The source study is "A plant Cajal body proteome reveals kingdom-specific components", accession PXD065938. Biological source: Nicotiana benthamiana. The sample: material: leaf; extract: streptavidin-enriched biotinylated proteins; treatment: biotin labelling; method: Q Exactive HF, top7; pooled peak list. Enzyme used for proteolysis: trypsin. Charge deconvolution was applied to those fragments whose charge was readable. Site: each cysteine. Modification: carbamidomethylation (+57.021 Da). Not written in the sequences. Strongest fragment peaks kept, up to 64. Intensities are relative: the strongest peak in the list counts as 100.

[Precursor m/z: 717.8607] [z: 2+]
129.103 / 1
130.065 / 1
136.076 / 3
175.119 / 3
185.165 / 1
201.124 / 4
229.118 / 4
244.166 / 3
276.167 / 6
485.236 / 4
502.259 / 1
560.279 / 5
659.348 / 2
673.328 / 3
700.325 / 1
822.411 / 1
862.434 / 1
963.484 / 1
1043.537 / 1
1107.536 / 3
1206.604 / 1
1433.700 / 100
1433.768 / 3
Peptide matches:
- EVVGSTDSVM[Oxidation]GLPK | 90%
Modified residues: oxidation on M10
Theoretical neutral mass: 1433.7072 Da
Mass error: -0.2 ppm
Explained intensity: 13%
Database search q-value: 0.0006
Stretches of unproven order: E1-V2, G4-S5, D7-L12, P13-K14
Peaks accounted for: y1-H2O+ at 129.103; a2+ at 201.124; b2+ at 229.118; y2+ at 244.166; y8+ at 862.434; y9+ at 963.484; y11-CH4SO+ at 1043.537; y11+ at 1107.536; y12+ at 1206.604